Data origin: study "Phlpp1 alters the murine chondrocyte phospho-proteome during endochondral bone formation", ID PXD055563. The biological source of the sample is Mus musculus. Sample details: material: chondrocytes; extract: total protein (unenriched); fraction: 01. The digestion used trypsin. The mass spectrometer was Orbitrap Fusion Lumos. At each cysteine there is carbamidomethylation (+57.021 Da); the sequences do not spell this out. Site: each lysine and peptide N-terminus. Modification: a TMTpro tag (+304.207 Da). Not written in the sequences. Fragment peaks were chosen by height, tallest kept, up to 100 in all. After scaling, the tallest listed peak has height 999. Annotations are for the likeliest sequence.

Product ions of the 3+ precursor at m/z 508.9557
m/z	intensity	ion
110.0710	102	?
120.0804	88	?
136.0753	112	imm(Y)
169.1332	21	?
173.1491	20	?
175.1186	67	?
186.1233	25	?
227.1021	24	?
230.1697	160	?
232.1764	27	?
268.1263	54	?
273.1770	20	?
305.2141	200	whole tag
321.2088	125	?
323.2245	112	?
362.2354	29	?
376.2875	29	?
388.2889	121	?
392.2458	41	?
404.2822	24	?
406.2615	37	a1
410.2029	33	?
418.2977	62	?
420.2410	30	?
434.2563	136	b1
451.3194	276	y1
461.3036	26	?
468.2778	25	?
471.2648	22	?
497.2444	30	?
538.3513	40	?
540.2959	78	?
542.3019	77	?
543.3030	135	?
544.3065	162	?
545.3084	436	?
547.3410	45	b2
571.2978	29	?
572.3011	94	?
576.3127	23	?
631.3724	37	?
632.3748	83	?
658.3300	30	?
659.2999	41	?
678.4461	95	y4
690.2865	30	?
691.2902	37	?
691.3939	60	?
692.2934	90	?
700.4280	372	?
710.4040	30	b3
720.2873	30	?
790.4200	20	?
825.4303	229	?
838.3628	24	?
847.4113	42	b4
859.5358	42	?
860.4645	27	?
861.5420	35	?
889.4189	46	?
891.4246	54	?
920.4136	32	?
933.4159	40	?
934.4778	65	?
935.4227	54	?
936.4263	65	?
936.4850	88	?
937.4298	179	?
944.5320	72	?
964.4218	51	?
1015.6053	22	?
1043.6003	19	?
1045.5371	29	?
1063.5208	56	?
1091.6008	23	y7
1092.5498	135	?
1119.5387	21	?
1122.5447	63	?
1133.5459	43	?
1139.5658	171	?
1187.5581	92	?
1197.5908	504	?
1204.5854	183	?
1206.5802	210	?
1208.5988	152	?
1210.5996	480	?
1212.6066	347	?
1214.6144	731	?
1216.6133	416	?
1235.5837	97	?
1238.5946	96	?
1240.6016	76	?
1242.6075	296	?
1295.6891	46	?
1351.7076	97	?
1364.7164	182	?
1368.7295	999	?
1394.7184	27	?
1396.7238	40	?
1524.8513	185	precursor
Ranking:
1. ELYDAGVK, carrying a sodium ion in place of a proton (+21.982 Da) at an undetermined site (0.40)
Observed mass: 1523.845 Da